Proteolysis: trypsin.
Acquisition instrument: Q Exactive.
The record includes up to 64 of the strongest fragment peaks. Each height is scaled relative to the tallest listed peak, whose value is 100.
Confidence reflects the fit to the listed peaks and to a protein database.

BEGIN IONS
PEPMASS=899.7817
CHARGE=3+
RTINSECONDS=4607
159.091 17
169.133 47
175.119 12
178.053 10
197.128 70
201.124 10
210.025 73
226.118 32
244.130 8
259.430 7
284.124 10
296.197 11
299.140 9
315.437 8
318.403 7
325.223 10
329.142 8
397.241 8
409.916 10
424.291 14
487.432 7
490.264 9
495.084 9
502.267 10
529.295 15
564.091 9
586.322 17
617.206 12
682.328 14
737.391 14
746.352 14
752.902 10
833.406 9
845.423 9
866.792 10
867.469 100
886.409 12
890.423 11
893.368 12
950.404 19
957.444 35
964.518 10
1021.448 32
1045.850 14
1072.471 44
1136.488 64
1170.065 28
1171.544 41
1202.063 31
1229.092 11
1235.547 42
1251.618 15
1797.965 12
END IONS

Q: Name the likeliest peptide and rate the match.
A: VPVKEGTFTLFDKVDAGM(+15.99)C(+57.02)GPEGVK (very strong, 99%)

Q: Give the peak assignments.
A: a2 (169.13), b2 (197.13), internal GPE (284.12), b3 (296.20), internal PVK (325.22), b4 (424.29), internal FDKV (490.26), y5 (529.30), y6 (586.32), y13 2+ (682.33), y7 (746.35), y9-CH4SO (886.41), y8 (893.37), y9 (950.40), y10-CH4SO (957.44), y10 (1021.45), y11-CH4SO (1072.47), y11 (1136.49), y12-CH4SO (1171.54), y12 (1235.55)

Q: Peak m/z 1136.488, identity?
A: That peak, m/z 1136.488, is y11: the last 11 residues (DAGMCGPEGVK), charge 1+.

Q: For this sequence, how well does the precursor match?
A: Since the calculated m/z is 899.7803, the error works out to +1.6 ppm.

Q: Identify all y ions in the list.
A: y5, y6, y7, y8, y9, y10, y11, y12 and y13.